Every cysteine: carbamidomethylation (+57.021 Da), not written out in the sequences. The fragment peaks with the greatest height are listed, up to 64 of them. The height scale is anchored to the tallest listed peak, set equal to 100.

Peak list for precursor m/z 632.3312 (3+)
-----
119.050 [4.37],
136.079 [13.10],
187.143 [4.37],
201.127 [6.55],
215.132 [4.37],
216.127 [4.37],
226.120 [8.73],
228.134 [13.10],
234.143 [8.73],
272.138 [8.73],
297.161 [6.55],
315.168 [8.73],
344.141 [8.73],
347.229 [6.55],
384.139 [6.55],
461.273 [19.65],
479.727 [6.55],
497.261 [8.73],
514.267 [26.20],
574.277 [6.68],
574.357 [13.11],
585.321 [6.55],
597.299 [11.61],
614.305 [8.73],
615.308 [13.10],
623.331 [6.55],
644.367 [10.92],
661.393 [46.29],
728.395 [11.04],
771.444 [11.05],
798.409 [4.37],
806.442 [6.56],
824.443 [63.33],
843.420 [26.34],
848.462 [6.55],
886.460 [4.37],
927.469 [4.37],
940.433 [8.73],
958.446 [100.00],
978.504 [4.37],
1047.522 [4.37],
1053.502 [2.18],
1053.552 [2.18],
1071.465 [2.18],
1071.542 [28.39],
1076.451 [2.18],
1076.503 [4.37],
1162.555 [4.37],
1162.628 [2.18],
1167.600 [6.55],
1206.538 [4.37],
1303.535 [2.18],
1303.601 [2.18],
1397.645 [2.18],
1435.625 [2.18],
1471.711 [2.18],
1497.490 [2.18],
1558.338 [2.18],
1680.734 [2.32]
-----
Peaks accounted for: [(234.143, "y2"), (347.229, "y3"), (461.273, "y4"), (574.357, "y5"), (661.393, "y6"), (824.443, "y7"), (1167.600, "y10"), (272.138, "b2"), (514.267, "b4"), (615.308, "b5"), (728.395, "b6"), (843.420, "b7"), (958.446, "b8"), (479.727, "b8²⁺"), (1071.542, "b9"), (644.367, "y6-NH3"), (806.442, "y7-H2O"), (597.299, "b5-H2O"), (940.433, "b8-H2O"), (1053.502, "b9-H2O"), (1303.601, "b11-H2O"), (228.134, "internal LN"), (315.168, "internal SLN")]
First choice: DREITLDDLYSLNLSK
Probability correct: 99%
PTMs: none | Molecular formula: C82H135N21O30 | Cleavages seen: 12 of 15 | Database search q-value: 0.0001 | Precursor neutral mass: 1893.972 Da

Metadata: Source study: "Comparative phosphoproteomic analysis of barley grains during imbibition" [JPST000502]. The sample: organism: Hordeum vulgare; strain: Golden Promise; material: embryo; extract: phosphopeptide enrichment (HAMMOC, titania). For digestion, trypsin was used. The peptides were measured on TripleTOF 5600.